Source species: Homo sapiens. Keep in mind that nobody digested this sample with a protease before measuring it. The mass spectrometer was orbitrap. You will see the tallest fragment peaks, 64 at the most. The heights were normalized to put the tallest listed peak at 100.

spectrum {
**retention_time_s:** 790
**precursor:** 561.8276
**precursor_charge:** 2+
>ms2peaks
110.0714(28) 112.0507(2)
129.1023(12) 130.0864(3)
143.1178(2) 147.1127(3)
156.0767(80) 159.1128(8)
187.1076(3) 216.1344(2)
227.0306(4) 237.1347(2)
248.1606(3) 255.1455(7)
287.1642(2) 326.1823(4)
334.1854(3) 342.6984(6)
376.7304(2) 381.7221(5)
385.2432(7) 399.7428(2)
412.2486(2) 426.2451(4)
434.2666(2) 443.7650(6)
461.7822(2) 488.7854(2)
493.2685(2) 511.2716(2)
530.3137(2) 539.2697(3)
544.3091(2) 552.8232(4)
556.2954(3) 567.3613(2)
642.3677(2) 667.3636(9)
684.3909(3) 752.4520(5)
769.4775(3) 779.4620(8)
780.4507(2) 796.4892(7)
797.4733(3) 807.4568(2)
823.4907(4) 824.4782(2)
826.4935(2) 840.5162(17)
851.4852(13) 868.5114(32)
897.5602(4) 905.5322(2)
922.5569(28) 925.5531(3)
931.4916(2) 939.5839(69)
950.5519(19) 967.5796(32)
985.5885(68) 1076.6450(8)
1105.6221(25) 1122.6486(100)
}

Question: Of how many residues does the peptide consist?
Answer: Residue count: 9.

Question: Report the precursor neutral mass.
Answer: Result 1121.641 Da; calc: (m/z − 1.00728) × 2.

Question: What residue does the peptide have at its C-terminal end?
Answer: Histidine, i.e. H.

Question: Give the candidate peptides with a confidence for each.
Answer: {"RRNEKIAVH": "99%"}

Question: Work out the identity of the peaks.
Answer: 1122.6486 precursor+ | 156.0767 y1+ | 939.5839 a8+ | 868.5114 b7+ | 967.5796 b8+ | 110.0714 H immonium | 950.5519 b8-NH3+ | 840.5162 a7+ | 851.4852 b7-NH3+ | 667.3636 b5-NH3+ | 779.4620 b6-H2O+ | 255.1455 y2+ | 342.6984 b5++ | 552.8232 precursor-H2O++ | 326.1823 y3+ | 426.2451 b7-NH3++ | 539.2697 b4-NH3+ | 684.3909 b5+ | 556.2954 b4+ | 797.4733 b6+ | 334.1854 b5-NH3++ | 769.4775 a6+ | 237.1347 y2-H2O+ | 780.4507 b6-NH3+ | 567.3613 y5+

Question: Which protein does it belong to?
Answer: Large ribosomal subunit protein uL5 (RPL11, P62913), residues 63 to 71.

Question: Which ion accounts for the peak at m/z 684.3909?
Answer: You are looking at b5+ at m/z 684.3909, which corresponds to the first 5 residues (RRNEK), charge 1+.